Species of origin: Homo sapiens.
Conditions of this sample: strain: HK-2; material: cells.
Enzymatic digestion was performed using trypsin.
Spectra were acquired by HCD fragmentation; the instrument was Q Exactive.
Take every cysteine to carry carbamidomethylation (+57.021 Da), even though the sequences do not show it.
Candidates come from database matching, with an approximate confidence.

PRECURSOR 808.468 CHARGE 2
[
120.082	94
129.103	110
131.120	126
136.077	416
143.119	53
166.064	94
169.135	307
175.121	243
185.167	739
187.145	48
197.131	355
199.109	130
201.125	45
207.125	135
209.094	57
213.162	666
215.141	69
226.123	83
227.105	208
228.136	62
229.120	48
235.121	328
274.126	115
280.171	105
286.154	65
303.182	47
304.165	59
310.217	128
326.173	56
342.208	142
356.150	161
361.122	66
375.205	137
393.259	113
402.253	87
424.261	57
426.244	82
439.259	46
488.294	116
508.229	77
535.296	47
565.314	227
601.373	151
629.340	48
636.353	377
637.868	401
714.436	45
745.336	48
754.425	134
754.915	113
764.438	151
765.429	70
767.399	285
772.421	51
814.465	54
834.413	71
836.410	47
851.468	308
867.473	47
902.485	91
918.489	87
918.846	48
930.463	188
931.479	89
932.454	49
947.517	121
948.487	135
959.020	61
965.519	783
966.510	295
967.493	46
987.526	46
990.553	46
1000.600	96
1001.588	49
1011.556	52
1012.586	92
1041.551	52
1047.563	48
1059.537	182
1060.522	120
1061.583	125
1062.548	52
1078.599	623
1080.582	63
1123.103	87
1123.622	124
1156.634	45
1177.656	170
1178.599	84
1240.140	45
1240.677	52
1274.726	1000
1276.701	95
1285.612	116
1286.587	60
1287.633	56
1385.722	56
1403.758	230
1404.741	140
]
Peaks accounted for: Imm-Y 136.077, int. PV-CO 169.135, y1 175.121, a2 185.167, int. PV 197.131, int. EP-CO 199.109, int. VE-CO 201.125, int. EP-H2O 209.094, b2 213.162, int. EP 227.105, int. IN 228.136, int. VE 229.120, y2-H2O 286.154, y2 304.165, int. PVI 310.217, int. VEP 326.173, b3 342.208, y3 375.205, int. PVIN 424.261, y7^2+ 426.244, b4 439.259, y4 488.294, y5 601.373, y11^2+ 637.868, y6 764.438, y7 851.468, y8-H2O 947.517, y8-NH3 948.487, y8 965.519, y9-NH3 1061.583, y9 1078.599, y10 1177.656, y11 1274.726, y12 1403.758
Sequence: LVEPVINSYLLAER, 99%
Chemical formula: C74H122N18O22
Cleavages seen: 12 of 13
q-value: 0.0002
Protein match: Protein-glutamine gamma-glutamyltransferase 2 (TGM2, P21980)
Residues: 567-580
Organism: Homo sapiens
Precursor neutral mass: 1614.921 Da
Stretches of unproven order: L1-V2